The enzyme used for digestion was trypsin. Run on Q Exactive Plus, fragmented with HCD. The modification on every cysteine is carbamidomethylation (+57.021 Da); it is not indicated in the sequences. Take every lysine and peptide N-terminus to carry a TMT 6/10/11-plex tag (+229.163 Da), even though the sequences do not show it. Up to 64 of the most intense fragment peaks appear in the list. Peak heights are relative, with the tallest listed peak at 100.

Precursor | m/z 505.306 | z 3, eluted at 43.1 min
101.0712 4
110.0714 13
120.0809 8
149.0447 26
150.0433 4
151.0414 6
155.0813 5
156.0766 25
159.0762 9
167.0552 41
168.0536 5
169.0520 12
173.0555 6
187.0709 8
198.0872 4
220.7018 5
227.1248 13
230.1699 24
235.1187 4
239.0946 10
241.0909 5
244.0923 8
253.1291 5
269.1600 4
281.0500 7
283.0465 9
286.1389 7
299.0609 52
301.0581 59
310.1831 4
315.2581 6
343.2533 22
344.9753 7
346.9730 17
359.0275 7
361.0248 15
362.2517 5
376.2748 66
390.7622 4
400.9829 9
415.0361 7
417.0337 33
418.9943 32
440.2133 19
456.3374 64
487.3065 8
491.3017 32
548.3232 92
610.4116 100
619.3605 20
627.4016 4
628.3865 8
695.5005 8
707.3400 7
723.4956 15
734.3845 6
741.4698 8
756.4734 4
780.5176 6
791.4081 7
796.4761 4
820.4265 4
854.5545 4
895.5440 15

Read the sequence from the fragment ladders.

The precursor m/z of 505.306 at charge 3+ translates to a neutral mass of 1512.896 Da.

Beginning at water plus a proton (19.018), read the y ions from the C-terminus:
y1 376.2748: +357.2570 = K(+229.16)
y2 491.3017: +115.0269 = D
y3 548.3232: +57.0215 = G
y4 619.3605: +71.0373 = A
y5 734.3845: +115.0240 = D
y6 791.4081: +57.0236 = G
Last y ion to whole peptide (MH+): 722.50 = a gap, not read here

Beginning at a proton (1.007), read the b ions from the N-terminus:
b1 343.2533: +342.2460 = L/I with the terminal +229.16
b2 456.3374: +113.0841 = L/I
b4 610.4116: +154.0742 = a gap consistent with G + P
b5 723.4956: +113.0840 = L/I
b6 780.5176: +57.0220 = G
b7 895.5440: +115.0264 = D

So far the sequence reads LL{154.0742}LGDAGDK, with masses in place of the unread parts. Read L as L or I.

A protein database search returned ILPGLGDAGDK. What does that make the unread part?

154.0742 Da is PG, whose residues add up to 154.074.
Whole peptide: calculated 1512.892 Da, measured 1512.896.

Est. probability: 99%
Fragment assignments: 155.0813: internal-PG, 159.0762: internal-DA-CO, 173.0555: internal-GD, 187.0709: internal-DA, 230.1699: cleaved tag, 244.0923: internal-GDA, 286.1389: internal-LGD, 310.1831: y4++, 315.2581: a1, 343.2533: b1, 376.2748: y1, 440.2133: internal-PGLGD, 456.3374: b2, 491.3017: y2, 548.3232: y3, 610.4116: b4, 619.3605: y4, 695.5005: a5, 723.4956: b5, 734.3845: y5, 780.5176: b6, 791.4081: y6, 895.5440: b7